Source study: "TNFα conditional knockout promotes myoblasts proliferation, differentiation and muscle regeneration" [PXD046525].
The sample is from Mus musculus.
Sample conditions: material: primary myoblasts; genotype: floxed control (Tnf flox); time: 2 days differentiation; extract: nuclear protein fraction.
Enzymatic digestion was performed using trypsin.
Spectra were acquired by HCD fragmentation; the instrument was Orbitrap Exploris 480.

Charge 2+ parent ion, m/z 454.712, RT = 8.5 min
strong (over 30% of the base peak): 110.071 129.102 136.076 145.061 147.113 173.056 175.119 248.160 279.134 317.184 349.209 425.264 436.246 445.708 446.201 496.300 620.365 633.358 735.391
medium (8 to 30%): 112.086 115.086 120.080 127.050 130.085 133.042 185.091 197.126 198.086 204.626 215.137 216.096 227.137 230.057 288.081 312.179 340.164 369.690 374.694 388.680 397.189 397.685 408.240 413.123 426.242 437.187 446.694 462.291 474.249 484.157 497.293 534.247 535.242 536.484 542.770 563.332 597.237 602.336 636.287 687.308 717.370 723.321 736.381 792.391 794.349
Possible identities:
#1 C[+57.0215]DHALHR, probability 99%
Mods: carbamidomethylation on C1
From protein: Protein canopy homolog 2 (Cnpy2, Q9QXT0)
Location: 171-177
Taxon: Mus musculus
Observed mass: 907.409 Da
Termini: one end was not made by the enzyme
Stretches of unproven order: none
Fragment ions:
110.071: immonium H
112.086: immonium R-NH3
133.042: a1
175.119: y1
312.179: y2
317.184: y5 2+
374.694: y6 2+
408.240: y3-NH3
413.123: b3
425.264: y3
445.708: parent-H2O 2+
446.201: parent-NH3 2+
484.157: b4
496.300: y4
597.237: b5
633.358: y5